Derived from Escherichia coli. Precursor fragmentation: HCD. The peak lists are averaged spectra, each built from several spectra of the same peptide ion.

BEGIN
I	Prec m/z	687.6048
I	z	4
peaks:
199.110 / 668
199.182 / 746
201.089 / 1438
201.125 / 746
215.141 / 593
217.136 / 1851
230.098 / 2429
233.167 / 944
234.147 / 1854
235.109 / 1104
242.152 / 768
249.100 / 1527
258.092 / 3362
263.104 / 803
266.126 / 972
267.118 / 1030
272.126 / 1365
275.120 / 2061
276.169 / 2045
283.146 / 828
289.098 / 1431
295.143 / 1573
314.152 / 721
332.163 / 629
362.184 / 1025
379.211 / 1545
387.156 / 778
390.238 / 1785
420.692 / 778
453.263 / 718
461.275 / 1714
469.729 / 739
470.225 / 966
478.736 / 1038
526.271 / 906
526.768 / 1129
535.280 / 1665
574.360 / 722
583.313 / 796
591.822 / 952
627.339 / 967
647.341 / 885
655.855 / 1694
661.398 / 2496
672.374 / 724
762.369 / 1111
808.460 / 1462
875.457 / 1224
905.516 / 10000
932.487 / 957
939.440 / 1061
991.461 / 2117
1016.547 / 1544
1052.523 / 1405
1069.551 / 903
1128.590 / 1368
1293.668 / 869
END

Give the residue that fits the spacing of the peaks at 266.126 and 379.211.
The gap amounts to 113.085; the matching residue is leucine or isoleucine (L/I) at residue mass 113.084.

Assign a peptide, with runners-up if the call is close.
QHIPEHDVLLAGFPC[Carbamidomethyl]QPFSLAGVSK
Confidence: 99%
Not ruled out: -

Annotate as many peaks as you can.
* 201.125 = int. SL
* 230.098 = int. PC[Carbamidomethyl]-CO
* 234.147 = y2
* 235.109 = int. FS
* 242.152 = int. LAG
* 249.100 = b2-NH3
* 258.092 = int. PC[Carbamidomethyl]
* 266.126 = b2
* 289.098 = int. C[Carbamidomethyl]Q
* 314.152 = int. PFS-H2O
* 332.163 = int. PFS
* 362.184 = b3-NH3
* 379.211 = b3
* 390.238 = y4
* 420.692 = b7-NH3++
* 453.263 = y9++
* 461.275 = y5
* 469.729 = b8-H2O++
* 470.225 = b8-NH3++
* 478.736 = b8++
* 526.271 = b9-H2O++
* 526.768 = b9-NH3++
* 535.280 = b9++
* 574.360 = y6
* 583.313 = b10-NH3++
* 591.822 = b10++
* 627.339 = b11++
* 655.855 = b12++
* 661.398 = y7
* 808.460 = y8
* 905.516 = y9
* 939.440 = b8-NH3
* 1016.547 = y10-NH3
* 1052.523 = b9-NH3
* 1069.551 = b9
* 1293.668 = b12-NH3